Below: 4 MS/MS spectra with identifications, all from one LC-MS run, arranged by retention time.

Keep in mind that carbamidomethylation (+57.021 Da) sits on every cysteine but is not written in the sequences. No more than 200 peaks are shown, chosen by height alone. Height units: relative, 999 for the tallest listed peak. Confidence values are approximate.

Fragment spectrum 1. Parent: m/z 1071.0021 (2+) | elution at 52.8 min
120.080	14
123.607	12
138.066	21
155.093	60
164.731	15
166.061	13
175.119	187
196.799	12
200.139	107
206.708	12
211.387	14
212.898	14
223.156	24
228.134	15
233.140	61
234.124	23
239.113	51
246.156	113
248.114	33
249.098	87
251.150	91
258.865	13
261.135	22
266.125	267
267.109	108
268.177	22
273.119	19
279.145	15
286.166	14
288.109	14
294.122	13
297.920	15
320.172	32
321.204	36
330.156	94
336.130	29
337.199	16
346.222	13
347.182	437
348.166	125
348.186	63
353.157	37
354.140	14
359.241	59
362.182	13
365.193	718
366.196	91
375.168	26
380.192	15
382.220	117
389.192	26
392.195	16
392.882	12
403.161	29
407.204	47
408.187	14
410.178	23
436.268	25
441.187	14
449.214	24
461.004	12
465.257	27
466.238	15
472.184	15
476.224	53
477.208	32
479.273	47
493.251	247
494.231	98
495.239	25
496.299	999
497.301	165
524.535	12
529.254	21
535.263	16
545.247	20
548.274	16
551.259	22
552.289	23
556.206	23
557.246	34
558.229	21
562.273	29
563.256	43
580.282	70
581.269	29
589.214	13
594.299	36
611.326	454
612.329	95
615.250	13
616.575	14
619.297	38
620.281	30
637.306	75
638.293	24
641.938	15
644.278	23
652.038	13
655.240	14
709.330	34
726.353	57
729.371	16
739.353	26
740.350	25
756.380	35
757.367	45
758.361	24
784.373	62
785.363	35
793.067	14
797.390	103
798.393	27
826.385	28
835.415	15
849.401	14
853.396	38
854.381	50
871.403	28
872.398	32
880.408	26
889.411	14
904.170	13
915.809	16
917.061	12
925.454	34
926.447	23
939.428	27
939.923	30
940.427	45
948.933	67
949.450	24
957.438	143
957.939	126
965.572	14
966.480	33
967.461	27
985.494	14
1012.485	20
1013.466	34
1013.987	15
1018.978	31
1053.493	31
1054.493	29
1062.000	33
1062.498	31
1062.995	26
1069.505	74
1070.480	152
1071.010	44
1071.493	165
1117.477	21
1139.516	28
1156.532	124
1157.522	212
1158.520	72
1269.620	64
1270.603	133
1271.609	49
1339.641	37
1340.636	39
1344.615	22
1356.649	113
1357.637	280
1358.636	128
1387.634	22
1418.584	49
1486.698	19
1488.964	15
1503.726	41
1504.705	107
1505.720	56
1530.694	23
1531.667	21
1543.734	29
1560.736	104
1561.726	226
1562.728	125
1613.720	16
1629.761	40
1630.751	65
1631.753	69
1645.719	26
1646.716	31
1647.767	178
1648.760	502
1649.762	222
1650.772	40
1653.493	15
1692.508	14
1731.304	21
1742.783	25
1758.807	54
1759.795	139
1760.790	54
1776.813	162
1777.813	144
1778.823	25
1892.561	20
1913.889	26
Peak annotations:
ion	m/z
y1 +R	175.12
y2 +A	246.16
y3 +I	359.24
y4 +H	496.30
y5 +D	611.33
y6 +D	726.35
y7 +A	797.39
y9 +SQ[+0.9840]	1013.47
y11 +SG	1157.52
y12 +L	1270.60
y13 +S	1357.64
y14 +F	1504.71
y15 +G	1561.73
y16 +S	1648.76
y17 +Q	1776.81
y18 +H	1913.89
y18++	957.44
y19++ +L	1013.99
b2 +NL	228.13
b3 +H	365.19
b4 +Q	493.25
b5 +S	580.28
b6 +G	637.31
b7 +F	784.37
b8 +S	871.40
b13	1344.62
b15 +AD	1530.69
b16 +D	1645.72
y4-NH3	479.27
y5-NH3	594.30
y6-NH3	709.33
y11-H2O	1139.52
y14-H2O	1486.70
y16-H2O	1630.75
y17-H2O	1758.81
y17-NH3	1759.80
y18-NH3++	948.93
b3-H2O	347.18
b3-NH3	348.17
b4-NH3	476.22
b5-H2O	562.27
b5-NH3	563.26
b6-H2O	619.30
b6-NH3	620.28
b8-H2O	853.40
b8-NH3	854.38
b9-H2O	966.48
b9-NH3	967.46
b18-H2O++	939.43
a2	200.14
a3	337.20
a4	465.26
a5	552.29
a7	756.38
precursor-H2O++	1062.00
precursor++	1071.01
internal LH-CO	223.16
internal LH	251.15
internal HQ	266.13
internal QSG	273.12
internal HQS	353.16
internal HQSG	410.18
internal LHQS	466.24
immonium F	120.08
b3-H2O M+1	348.19
b3 M+1	366.20
y4 M+1	497.30
y5 M+1	612.33
y7 M+1	798.39
b18-H2O++ M+1	939.92
b18-H2O++ M+2	940.43
y18++ M+1	957.94
precursor-H2O++ M+1	1062.50
precursor-H2O++ M+2	1063.00
y11 M+1	1158.52
y12 M+1	1271.61
y13 M+1	1358.64
y14 M+1	1505.72
y15 M+1	1562.73
y16-H2O M+1	1631.75
b16 M+1	1646.72
y16 M+1	1649.76
y16 M+2	1650.77
y17-NH3 M+1	1760.79
y17 M+1	1777.81
y17 M+2	1778.82
Plausible peptides:
1) NLHQSGFSLSGSQ[+0.9840]ADDHIAR (prob. 99%)
Precursor mass error: -1.7 ppm
Protein match: Dihydropyrimidinase-related protein 4 (DPYSL4, O14531)
Taxon: Homo sapiens
Observed mass: 2139.990 Da

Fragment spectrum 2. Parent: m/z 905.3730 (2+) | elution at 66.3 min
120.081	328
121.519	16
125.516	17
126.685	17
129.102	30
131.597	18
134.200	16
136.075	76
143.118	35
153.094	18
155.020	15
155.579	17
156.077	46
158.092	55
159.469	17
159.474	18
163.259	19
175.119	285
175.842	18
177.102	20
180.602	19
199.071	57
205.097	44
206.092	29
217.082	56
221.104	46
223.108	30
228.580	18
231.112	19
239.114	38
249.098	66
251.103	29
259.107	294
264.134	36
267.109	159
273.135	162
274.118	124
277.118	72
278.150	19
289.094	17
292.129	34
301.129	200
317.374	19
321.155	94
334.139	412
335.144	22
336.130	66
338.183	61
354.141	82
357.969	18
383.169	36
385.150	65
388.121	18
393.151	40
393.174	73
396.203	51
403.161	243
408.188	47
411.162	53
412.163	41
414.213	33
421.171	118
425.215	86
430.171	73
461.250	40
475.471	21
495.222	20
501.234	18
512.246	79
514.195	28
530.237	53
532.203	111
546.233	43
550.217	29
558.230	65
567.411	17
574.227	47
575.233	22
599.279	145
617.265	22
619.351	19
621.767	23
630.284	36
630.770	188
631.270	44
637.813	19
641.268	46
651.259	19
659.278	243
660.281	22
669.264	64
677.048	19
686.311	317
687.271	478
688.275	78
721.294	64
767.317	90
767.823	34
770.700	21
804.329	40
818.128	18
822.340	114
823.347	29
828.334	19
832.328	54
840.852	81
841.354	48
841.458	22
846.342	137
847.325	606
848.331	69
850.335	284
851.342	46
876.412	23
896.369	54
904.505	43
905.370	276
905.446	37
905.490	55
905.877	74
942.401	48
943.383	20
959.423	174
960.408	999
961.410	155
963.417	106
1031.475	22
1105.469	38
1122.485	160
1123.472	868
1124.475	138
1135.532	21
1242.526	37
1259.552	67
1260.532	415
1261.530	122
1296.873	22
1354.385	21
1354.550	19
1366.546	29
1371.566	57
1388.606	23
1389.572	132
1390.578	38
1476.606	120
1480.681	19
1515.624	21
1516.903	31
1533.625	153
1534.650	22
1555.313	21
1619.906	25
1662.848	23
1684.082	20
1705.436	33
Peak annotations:
ion	m/z
y1 +R	175.12
y2 +Y	338.18
y3 +S	425.22
y4 +S	512.25
y5 +S	599.28
y6 +S	686.31
y7 +C	846.34
y8 +L	959.42
y9 +Y	1122.49
y10 +H	1259.55
y10++	630.28
y1-NH3	158.09
y2-NH3	321.16
y3-NH3	408.19
y4-NH3	495.22
y7-H2O	828.33
y8-NH3	942.40
y9-NH3	1105.47
y10-NH3	1242.53
y10-NH3++	621.77
y11-NH3	1371.57
y13-NH3	1515.62
precursor-H2O++	896.37
internal FGS-H2O	274.12
internal FGS	292.13
internal SEH-H2O	336.13
internal SEH	354.14
internal GSEH	411.16
internal EHY-H2O	412.16
internal HYL	414.21
internal FGSE	421.17
internal EHY	430.17
immonium F	120.08
immonium Y	136.08
Plausible peptides:
1) [+43.0058]-SFGSEHYLCSSSSYR (prob. 90%)
Precursor mass error: -6.1 ppm
Protein match: Alpha-internexin (INA, Q16352)
Taxon: Homo sapiens
Observed mass: 1808.731 Da

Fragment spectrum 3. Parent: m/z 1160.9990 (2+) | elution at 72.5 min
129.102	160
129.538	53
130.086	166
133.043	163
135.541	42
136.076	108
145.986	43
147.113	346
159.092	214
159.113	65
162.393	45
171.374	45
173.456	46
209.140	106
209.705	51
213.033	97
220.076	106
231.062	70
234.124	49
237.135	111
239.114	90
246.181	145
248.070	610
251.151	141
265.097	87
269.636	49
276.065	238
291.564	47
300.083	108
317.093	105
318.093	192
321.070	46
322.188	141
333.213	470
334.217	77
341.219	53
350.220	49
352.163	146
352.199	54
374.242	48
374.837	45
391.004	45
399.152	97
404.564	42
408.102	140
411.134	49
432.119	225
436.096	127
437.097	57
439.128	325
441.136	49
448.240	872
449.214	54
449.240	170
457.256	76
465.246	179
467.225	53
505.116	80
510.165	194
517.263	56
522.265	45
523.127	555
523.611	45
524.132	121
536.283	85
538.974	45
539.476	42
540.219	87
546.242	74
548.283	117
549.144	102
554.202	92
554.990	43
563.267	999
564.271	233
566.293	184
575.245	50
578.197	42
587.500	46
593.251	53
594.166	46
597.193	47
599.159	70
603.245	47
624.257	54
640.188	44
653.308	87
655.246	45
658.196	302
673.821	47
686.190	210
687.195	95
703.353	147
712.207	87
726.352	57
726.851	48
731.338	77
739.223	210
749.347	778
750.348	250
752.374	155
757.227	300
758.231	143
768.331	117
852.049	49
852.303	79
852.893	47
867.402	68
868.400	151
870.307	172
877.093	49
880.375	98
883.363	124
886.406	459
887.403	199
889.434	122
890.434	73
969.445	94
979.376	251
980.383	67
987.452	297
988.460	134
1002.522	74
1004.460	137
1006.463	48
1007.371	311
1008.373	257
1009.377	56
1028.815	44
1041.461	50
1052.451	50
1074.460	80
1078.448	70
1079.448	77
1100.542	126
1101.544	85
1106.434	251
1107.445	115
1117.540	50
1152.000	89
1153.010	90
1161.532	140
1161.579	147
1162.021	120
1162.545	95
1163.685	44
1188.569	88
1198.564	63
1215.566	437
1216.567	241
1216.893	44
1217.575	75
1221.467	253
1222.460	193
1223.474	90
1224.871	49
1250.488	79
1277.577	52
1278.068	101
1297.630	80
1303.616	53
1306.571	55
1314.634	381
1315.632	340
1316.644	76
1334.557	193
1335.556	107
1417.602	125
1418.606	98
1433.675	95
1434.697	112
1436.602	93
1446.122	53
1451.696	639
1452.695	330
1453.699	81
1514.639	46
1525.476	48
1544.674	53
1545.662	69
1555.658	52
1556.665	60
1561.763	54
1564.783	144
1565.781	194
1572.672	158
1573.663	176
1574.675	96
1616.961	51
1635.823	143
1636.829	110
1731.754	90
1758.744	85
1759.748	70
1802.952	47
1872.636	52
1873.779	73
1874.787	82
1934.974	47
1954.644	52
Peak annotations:
ion	m/z
y1 +K	147.11
y2 +V	246.18
y3 +S	333.21
y4 +D	448.24
y5 +N[+0.9840]	563.27
y6 +W	749.35
y7 +H	886.41
y8 +T	987.45
y9 +I	1100.54
y10 +D	1215.57
y11 +V	1314.63
y12 +H	1451.70
y12++	726.35
y13 +L	1564.78
y14 +A	1635.82
b2 +SC	248.07
b3 +C	408.10
b4 +D	523.13
b5 +Y	686.19
b6 +A	757.23
b7 +L	870.31
b8 +H	1007.37
b9 +V	1106.43
b10 +D	1221.47
b11 +I	1334.56
b13 +TH	1572.67
b14 +W	1758.74
b15 +N[+0.9840]	1873.78
y1-H2O	129.10
y1-NH3	130.09
y5-NH3	546.24
y6-H2O	731.34
y7-H2O	868.40
y8-H2O	969.45
y12-H2O	1433.68
b4-H2O	505.12
b6-H2O	739.22
b7-H2O	852.30
b12-H2O	1417.60
b18-NH3++	1079.45
a2	220.08
a5	658.20
a8	979.38
a9	1078.45
precursor-H2O++	1152.00
internal HV-CO	209.14
internal N[+0.9840]D	231.06
internal HV	237.14
internal TH	239.11
internal LH	251.15
internal CD	276.07
internal N[+0.9840]DS-H2O	300.08
internal N[+0.9840]DS	318.09
internal CC	321.07
internal ALH	322.19
internal LHV	350.22
internal HVD	352.16
internal ITH	352.20
internal CCD	436.10
internal CDY	439.13
internal LHVD	465.25
internal DITH	467.23
internal CDYA	510.17
internal THWN[+0.9840]	540.22
internal HWN[+0.9840]D	554.20
internal CCDY	599.16
immonium C(cam)	133.04
immonium Y	136.08
immonium W	159.09
y3 M+1	334.22
internal CCD M+1	437.10
y4 M+1	449.24
b4 M+1	524.13
y5 M+1	564.27
b5 M+1	687.20
y12++ M+1	726.85
y6 M+1	750.35
b6 M+1	758.23
y7 M+1	887.40
a8 M+1	980.38
y8 M+1	988.46
b8 M+1	1008.37
b8 M+2	1009.38
y9 M+1	1101.54
b9 M+1	1107.45
y10 M+1	1216.57
y10 M+2	1217.58
y11 M+1	1315.63
y11 M+2	1316.64
b11 M+1	1335.56
b12-H2O M+1	1418.61
y12 M+1	1452.70
y12 M+2	1453.70
y13 M+1	1565.78
b13 M+1	1573.66
b13 M+2	1574.68
y14 M+1	1636.83
b14 M+1	1759.75
b15 M+1	1874.79
Plausible peptides:
1) SCCDYALHVDITHWN[+0.9840]DSVK (prob. 99%)
Precursor mass error: -2.3 ppm
Protein match: Dihydropyrimidinase-related protein 3 (DPYSL3, Q14195)
Taxon: Homo sapiens
Observed mass: 2319.983 Da

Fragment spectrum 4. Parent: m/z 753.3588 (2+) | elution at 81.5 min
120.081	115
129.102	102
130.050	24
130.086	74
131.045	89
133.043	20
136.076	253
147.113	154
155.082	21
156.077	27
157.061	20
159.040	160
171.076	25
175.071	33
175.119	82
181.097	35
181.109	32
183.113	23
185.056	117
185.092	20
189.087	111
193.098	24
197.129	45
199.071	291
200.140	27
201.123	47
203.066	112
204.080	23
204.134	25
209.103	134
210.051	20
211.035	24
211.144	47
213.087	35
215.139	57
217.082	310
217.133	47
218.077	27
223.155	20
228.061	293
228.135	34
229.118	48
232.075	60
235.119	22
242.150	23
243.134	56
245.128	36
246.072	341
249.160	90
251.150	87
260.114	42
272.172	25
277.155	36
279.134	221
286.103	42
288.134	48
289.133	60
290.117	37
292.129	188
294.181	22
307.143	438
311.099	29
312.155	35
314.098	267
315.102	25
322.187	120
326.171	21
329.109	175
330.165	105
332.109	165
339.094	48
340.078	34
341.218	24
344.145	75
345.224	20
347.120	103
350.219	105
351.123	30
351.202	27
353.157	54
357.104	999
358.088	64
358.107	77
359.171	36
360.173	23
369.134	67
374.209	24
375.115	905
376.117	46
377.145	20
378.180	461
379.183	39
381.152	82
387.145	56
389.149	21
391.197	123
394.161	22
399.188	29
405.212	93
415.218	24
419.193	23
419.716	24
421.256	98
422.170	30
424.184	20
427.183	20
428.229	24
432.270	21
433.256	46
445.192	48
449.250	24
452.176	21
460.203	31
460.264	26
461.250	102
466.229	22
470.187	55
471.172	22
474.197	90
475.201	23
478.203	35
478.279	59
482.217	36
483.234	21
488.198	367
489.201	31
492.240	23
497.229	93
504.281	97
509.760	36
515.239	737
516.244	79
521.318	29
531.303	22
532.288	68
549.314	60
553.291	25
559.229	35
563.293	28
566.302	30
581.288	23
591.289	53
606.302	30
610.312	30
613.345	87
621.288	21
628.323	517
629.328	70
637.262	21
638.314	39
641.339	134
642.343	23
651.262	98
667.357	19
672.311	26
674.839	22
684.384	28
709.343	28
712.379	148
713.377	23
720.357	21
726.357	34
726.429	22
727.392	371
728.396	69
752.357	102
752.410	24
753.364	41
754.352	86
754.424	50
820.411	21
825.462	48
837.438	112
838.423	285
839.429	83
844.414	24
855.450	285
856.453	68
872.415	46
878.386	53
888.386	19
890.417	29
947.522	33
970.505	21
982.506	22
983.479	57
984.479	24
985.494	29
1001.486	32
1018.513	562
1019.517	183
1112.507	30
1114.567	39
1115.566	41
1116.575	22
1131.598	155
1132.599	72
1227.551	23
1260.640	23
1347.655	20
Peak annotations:
ion	m/z
y1 +K	147.11
y2 +C	307.14
y3 +A	378.18
y4 +H	515.24
y5 +L	628.32
y6 +V	727.39
y7 +Q	855.45
y7++	428.23
y8 +Y	1018.51
y8++	509.76
y9 +L	1131.60
y9++	566.30
y10 +E	1260.64
b1 +[+43.0058]-D	159.04
b2 +S	246.07
b3 +E	375.12
b4 +L	488.20
b5 +Y	651.26
b7 +QV	878.39
y1-H2O	129.10
y1-NH3	130.09
y2-H2O	289.13
y2-NH3	290.12
y3-H2O	360.17
y4-H2O	497.23
y7-NH3	838.42
y7-NH3++	419.72
y8-NH3	1001.49
y9-NH3	1114.57
b2-H2O	228.06
b3-H2O	357.10
b4-H2O	470.19
a1	131.05
a2	218.08
a3	347.12
a4	460.20
internal HA-CO	181.11
internal SE-CO	189.09
internal SE-H2O	199.07
internal QV-CO	200.14
internal AC-CO	204.08
internal HA	209.10
internal EL-CO	215.14
internal SE	217.08
internal LH-CO	223.16
internal QV	228.14
internal AC	232.08
internal EL	243.13
internal LY-CO	249.16
internal LH	251.15
internal LY	277.16
internal YQ	292.13
internal SEL-H2O	312.16
internal LHA	322.19
internal SEL	330.17
internal QVL	341.22
internal VLH	350.22
internal HAC	369.13
internal YQV	391.20
internal LYQ	405.21
internal VLHA	421.26
internal QVLH	478.28
internal LHAC	482.22
internal LYQV	504.28
immonium C(cam)	133.04
immonium Y	136.08
b3-H2O M+1	358.11
b3 M+1	376.12
y3 M+1	379.18
b4 M+1	489.20
y4 M+1	516.24
y5 M+1	629.33
y6 M+1	728.40
y7-NH3 M+1	839.43
y7 M+1	856.45
y8 M+1	1019.52
y9-NH3 M+1	1115.57
y9-NH3 M+2	1116.58
y9 M+1	1132.60
Plausible peptides:
1) [+43.0058]-DSELYQVLHACK (prob. 99%)
Precursor mass error: +3.3 ppm
Protein match: Dihydropyrimidinase-related protein 5 (DPYSL5, Q9BPU6)
Taxon: Homo sapiens
Observed mass: 1504.703 Da

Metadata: The sample under study is from Homo sapiens. Recorded for this sample: clinical group: histologically normal; time: fetal; material: brain; extract: basic reversed-phase peptide fractionation; method: basic reversed-phase fractionation, LTQ Orbitrap Elite; fraction: 05. Proteins were cut into peptides with trypsin. Fragmentation = HCD.